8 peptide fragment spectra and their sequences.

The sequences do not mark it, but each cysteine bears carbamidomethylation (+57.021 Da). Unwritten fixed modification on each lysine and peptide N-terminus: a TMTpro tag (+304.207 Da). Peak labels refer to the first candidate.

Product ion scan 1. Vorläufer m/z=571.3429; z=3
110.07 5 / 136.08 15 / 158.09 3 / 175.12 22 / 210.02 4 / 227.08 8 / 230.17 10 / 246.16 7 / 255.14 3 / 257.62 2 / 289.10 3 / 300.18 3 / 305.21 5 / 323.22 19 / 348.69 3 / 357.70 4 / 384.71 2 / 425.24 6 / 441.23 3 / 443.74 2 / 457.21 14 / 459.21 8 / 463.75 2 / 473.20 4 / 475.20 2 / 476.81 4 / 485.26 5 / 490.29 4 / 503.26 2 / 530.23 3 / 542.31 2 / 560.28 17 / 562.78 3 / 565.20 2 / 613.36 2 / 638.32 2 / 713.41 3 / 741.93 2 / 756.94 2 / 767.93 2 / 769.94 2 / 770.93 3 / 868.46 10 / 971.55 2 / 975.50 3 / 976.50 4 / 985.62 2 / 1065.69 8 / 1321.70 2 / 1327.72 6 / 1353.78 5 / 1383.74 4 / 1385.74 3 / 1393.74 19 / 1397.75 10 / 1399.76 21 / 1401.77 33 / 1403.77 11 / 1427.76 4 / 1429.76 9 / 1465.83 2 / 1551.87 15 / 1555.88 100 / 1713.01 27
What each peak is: 175.12: y1 | 1065.69: b4 | 1353.78: b6 | 305.21: cleaved tag | 476.81: b3++ | 158.09: y1-NH3 | 975.50: y8 | 613.36: b5++
Putative peptide: KTNLCQAIR
Estimated confidence: 90%
Mods: only the fixed ones
Formula: C61[13C]14H132N18[15N]4O20S
Error: +0.5 ppm
Order not shown by the fragments: T2-N3, A7-I8

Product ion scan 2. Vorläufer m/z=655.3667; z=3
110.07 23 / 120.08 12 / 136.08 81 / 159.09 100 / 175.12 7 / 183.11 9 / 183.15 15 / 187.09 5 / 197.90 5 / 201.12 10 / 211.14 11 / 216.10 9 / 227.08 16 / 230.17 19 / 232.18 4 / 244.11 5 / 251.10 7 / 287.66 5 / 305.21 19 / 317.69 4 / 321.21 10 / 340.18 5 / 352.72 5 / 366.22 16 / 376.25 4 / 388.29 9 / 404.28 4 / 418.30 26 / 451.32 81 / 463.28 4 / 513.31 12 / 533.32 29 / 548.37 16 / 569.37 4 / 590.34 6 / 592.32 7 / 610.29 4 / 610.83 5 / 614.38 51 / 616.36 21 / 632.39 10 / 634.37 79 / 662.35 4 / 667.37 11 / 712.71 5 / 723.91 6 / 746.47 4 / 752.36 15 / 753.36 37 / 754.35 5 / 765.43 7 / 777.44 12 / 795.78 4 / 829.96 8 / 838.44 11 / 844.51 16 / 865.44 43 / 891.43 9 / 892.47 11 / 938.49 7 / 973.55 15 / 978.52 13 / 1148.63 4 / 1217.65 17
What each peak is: 451.32: y1 | 136.08: imm Y | 634.37: b3 | 614.38: y2 | 533.32: b2 | 418.30: b1 | 616.36: b3-H2O | 305.21: cleaved tag | 844.51: b5 | 973.55: b6 | 183.15: int PI-CO | 777.44: y3 | 211.14: int PI | 892.47: y4 | 340.18: int PIE
Putative peptide: IDTPIEVDYYK
Estimated confidence: 99%
Mods: only the fixed ones
Formula: C79[13C]14H144N14[15N]4O27
Error: -0.8 ppm
Order not shown by the fragments: P4-I5

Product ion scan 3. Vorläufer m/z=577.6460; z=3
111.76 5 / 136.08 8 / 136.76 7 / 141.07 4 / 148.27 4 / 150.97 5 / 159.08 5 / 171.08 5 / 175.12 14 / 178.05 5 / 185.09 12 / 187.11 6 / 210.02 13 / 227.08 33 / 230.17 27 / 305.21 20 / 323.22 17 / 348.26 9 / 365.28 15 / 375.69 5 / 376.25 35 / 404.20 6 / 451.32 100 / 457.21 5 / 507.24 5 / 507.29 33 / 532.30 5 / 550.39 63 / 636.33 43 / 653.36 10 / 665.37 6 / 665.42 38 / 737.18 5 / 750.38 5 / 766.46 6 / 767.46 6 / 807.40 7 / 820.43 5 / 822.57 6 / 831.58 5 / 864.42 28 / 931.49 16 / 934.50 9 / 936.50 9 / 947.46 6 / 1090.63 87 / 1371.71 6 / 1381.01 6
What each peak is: 451.32: y1 | 550.39: y2 | 636.33: b3 | 665.42: y3 | 376.25: b1 | 507.29: b2 | 864.42: b6 | 305.21: cleaved tag | 348.26: a1 | 807.40: b5 | 766.46: y4 | 947.46: b7-H2O | 750.38: b4 | 159.08: int GT | 141.07: int GT-H2O
Putative peptide: AMENGGTTDVK
Estimated confidence: 99%
Mods: only the fixed ones
Formula: C60[13C]14H125N15[15N]4O25S
Error: -0.2 ppm
Order not shown by the fragments: none

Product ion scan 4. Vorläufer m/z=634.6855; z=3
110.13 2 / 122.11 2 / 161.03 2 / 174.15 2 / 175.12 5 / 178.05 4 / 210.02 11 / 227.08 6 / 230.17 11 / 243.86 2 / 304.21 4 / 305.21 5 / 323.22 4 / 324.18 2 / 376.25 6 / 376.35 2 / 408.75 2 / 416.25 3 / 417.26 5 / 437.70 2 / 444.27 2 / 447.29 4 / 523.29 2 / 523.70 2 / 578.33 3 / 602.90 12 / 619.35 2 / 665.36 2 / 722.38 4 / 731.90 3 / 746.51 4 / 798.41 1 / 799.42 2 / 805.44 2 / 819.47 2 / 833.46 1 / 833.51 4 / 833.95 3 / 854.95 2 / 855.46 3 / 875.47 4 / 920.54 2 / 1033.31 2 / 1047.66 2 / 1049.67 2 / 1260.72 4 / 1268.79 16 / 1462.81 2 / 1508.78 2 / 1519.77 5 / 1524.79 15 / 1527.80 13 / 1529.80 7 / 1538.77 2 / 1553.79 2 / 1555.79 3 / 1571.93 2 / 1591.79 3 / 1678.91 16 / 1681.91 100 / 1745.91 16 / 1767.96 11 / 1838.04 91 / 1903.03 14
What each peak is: 376.25: b1 | 175.12: y1 | 417.26: y4++ | 305.21: cleaved tag | 722.38: b5 | 833.51: y4 | 304.21: y2++ | 1260.72: y9-CH4SO | 447.29: b2 | 578.33: b3 | 855.46: b11-H2O++ | 665.36: b4 | 920.54: y5 | 619.35: y8++ | 1508.78: y11-H2O | 408.75: y4-NH3++
Putative peptide: AAMSGM[+15.9949]LSPEKR
Estimated confidence: 90%
Mods: oxidation on M6
Formula: C68[13C]14H142N18[15N]4O24S2
Error: -0.7 ppm
Order not shown by the fragments: M6-L7, P9-E10

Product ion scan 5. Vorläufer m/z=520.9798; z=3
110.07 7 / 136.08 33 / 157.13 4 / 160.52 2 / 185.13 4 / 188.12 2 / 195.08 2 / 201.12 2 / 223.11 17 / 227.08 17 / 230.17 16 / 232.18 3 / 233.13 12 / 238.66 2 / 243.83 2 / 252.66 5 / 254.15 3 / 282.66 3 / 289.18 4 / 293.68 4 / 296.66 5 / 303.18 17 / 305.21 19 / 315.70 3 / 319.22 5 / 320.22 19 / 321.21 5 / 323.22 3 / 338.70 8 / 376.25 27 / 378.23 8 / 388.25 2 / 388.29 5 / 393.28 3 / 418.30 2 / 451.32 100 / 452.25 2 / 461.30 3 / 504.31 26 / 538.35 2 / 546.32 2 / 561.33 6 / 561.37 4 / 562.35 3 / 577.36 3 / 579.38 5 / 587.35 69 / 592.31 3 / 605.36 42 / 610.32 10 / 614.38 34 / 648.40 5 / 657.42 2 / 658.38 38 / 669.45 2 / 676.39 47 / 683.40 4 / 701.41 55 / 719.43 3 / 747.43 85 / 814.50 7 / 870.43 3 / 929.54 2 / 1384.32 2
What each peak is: 451.32: y1 | 747.43: b5 | 587.35: b3-H2O | 701.41: y3 | 676.39: b4 | 605.36: b3 | 658.38: b4-H2O | 614.38: y2 | 136.08: imm Y | 376.25: b1 | 504.31: b2 | 305.21: cleaved tag | 814.50: y4 | 648.40: a4 | 185.13: int AL | 157.13: int AL-CO | 683.40: y3-H2O | 719.43: a5 | 577.36: a3 | 201.12: int LS | 929.54: b7-H2O
Putative peptide: AQTAALSYK
Estimated confidence: 99%
Mods: only the fixed ones
Formula: C58[13C]14H119N13[15N]4O20
Error: +0.5 ppm
Order not shown by the fragments: none

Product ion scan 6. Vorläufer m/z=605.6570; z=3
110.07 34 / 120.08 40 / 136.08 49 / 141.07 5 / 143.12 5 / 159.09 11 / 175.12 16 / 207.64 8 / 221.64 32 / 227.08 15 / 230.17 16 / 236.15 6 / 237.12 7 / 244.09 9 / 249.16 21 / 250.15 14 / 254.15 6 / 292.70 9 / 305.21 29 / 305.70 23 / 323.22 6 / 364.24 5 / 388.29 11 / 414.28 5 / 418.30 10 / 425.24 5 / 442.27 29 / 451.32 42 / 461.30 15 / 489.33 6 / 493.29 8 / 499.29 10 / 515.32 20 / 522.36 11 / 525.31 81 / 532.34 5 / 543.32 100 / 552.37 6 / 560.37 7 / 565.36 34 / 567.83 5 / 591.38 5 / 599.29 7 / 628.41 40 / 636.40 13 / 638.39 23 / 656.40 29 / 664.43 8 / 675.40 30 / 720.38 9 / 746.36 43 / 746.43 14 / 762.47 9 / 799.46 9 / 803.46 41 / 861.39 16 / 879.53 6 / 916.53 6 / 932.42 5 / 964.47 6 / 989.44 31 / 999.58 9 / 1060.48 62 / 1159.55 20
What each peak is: 543.32: b2 | 525.31: b2-H2O | 1060.48: y9 | 136.08: imm Y | 746.36: y5 | 120.08: imm F | 628.41: a3 | 110.07: imm H | 221.64: b1++ | 989.44: y8 | 442.27: b1 | 305.21: cleaved tag | 656.40: b3 | 638.39: b3-H2O | 515.32: a2 | 1159.55: y10 | 175.12: y1 | 861.39: y6 | 244.09: int GAD | 599.29: y4 | 932.42: y7 | 414.28: a1
Putative peptide: HTLVAGADFYNFR
Estimated confidence: 99%
Mods: only the fixed ones
Formula: C78[13C]7H124N20[15N]2O22
Error: +3.1 ppm
Order not shown by the fragments: Y10-F12

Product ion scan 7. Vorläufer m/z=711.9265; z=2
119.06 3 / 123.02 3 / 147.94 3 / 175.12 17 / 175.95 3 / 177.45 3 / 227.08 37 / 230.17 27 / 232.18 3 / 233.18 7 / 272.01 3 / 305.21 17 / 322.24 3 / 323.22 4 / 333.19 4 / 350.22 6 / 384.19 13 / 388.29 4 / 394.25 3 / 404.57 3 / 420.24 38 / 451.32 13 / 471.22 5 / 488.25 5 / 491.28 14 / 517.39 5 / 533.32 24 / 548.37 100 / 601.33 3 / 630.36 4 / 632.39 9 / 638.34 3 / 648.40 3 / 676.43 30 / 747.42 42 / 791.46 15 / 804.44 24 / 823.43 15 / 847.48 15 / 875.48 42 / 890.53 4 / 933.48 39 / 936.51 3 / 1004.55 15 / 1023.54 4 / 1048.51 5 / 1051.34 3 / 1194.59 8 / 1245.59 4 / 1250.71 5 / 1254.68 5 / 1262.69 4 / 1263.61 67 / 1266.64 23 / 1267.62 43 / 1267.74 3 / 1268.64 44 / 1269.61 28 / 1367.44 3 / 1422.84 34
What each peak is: 548.37: y2 | 747.42: b4 | 875.48: b6 | 420.24: b1 | 1422.84: precursor | 676.43: y4 | 804.44: b5 | 533.32: b2 | 305.21: cleaved tag | 847.48: a6 | 791.46: y5 | 451.32: y1 | 632.39: b3 | 890.53: y6
Putative peptide: DLVDGAPK
Estimated confidence: 99%
Mods: only the fixed ones
Formula: C51[13C]14H109N11[15N]4O19
Error: +0.6 ppm
Order not shown by the fragments: none

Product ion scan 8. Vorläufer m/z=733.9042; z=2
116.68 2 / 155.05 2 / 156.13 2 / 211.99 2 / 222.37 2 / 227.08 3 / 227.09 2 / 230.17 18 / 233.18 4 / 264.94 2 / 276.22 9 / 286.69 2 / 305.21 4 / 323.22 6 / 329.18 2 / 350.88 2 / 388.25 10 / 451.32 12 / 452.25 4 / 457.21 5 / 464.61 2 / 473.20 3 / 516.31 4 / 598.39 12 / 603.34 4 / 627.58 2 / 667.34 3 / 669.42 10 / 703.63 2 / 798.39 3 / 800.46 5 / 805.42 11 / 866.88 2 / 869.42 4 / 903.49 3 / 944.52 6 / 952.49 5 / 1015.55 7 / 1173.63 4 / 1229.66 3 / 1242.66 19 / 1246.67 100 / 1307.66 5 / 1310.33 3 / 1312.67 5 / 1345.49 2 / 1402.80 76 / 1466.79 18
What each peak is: 1466.79: precursor | 451.32: y1 | 598.39: y2 | 805.42: b6-CH4SO | 669.42: y3 | 1015.55: y7 | 944.52: y6 | 952.49: b7-CH4SO | 800.46: y4 | 452.25: b1 | 869.42: b6 | 516.31: b3-CH4SO | 305.21: cleaved tag | 603.34: b4-CH4SO | 798.39: b5 | 667.34: b4
Putative peptide: M[+15.9949]AGSMAFK
Estimated confidence: 99%
Mods: oxidation on M1
Formula: C52[13C]14H109N11[15N]4O17S2
Error: +1.4 ppm
Order not shown by the fragments: G3-S4

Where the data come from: Protease: trypsin. MS instrument: Orbitrap Exploris 480. Fragment m/z values are singly charged equivalents where a charge could be assigned, and as recorded otherwise.